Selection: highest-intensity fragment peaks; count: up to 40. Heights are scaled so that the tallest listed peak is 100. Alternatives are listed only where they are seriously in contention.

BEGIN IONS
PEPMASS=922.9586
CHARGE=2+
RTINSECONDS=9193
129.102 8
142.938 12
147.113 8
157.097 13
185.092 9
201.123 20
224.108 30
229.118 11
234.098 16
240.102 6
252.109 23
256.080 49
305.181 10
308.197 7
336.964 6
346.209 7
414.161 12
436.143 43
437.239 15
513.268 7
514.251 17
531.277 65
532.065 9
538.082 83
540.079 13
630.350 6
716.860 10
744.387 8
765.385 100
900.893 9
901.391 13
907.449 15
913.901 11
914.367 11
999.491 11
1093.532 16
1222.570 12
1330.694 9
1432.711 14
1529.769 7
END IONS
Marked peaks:
| m/z | ion |
|---|---|
| 147.113 | y1 |
| 305.181 | y3 |
| 531.277 | y5 |
| 630.350 | y6 |
| 744.387 | y7 |
| 907.449 | y8 |
| 1093.532 | y9 |
| 1222.570 | y10 |
| 1432.711 | y12 |
| 716.860 | y12^2 |
| 1529.769 | y13 |
| 765.385 | y13^2 |
| 229.118 | b2 |
| 129.102 | y1-18 |
| 513.268 | y5-18 |
| 514.251 | y5-17 |
| 201.123 | a2 |
| 157.097 | int SP-28 |
| 185.092 | int SP |
| 308.197 | int PPL |
| 437.239 | int PPLE |
Peptide matches:
1) DISPPLEWYNVPEGTK (99%)
Modified residues: none | Formula: C85H125N19O27 | Monoisotopic mass: 1843.8992 Da | Share of listed intensity explained: 50% | From protein: PEBP (Phosphatidylethanolamine-binding protein) family protein (At5g01300, Q9M042) | Protein's organism: Arabidopsis thaliana | Observed mass: 1843.903 Da | Residues whose order the peaks leave open: D1-I2, P5-L6, P12-E13, G14-T15

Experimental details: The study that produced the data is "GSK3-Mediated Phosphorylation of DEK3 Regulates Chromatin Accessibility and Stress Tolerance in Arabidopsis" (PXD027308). The specimen is from Arabidopsis thaliana. Recorded for this sample: material: seedling nuclei; time: 10 days old; genotype: DEK3 T313D-GFP (phospho-mimic); treatment: GFP immunoprecipitation; extract: anti-GFP pull-down of cross-linked nuclear extract. Digestion was done with trypsin. Spectra were recorded on Q Exactive using HCD fragmentation.